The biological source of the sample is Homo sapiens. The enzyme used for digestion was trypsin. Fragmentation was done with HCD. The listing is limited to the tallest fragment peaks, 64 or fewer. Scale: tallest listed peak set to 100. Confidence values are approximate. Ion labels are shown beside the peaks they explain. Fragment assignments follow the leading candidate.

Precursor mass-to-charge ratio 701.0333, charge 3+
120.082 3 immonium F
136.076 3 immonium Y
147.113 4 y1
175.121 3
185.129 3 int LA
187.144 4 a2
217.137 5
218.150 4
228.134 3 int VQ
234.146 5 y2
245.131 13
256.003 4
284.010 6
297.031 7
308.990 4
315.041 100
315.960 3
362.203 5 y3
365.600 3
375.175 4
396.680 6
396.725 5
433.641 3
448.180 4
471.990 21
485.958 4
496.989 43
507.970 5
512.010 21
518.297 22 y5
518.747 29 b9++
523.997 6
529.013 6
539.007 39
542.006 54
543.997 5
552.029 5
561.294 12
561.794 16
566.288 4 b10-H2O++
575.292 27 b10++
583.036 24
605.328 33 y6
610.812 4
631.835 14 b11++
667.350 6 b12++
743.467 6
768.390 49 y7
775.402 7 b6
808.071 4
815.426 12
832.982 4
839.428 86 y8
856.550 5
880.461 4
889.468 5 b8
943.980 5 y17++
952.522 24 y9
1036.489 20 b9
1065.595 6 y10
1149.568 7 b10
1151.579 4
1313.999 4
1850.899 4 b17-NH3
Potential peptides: {"ITERQFGGM(+15.99)LLAYSGVQSK": "almost certain, 99%"}
Molecular formula: C92H149N25O29S
Intensity explained: 44%
Cleavages seen: 12 of 18
From protein: Calcium uptake protein 1, mitochondrial (MICU1, Q9BPX6)
Location: 322-340
Taxon: Homo sapiens
Observed mass: 2100.078 Da
Residues whose order the peaks leave open: I1-T2, E3-F6, G15-V16